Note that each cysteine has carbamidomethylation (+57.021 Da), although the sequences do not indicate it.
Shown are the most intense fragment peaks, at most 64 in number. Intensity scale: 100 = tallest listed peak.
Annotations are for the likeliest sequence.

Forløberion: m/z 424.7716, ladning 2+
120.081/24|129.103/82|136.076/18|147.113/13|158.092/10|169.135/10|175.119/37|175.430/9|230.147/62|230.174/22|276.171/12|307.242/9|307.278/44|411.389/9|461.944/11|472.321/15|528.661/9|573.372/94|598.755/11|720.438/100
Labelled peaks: 175.12 = y1, 472.32 = y4, 573.37 = y5, 720.44 = y6, 276.17 = b2, 158.09 = y1-NH3, 120.08 = imm F
Peptide: KFTILAR (0.98)
Mods: none; Chemical formula: C40H69N11O9; Calculated monoisotopic mass: 847.5280 Da; Precursor mass error: +0.8 ppm; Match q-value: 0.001; Source protein: Putative vitellogenin-2 (A0A0K8R2Y7); Residues: 48-54; Protein's organism: Ixodes ricinus; Order not shown by the fragments: I4-A6

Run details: Sample source (organism): Ixodes ricinus. Conditions of this sample: material: whole tick protein extract (pooled ticks). The protein sample was treated with trypsin for digestion. Acquired on Q Exactive HF with HCD.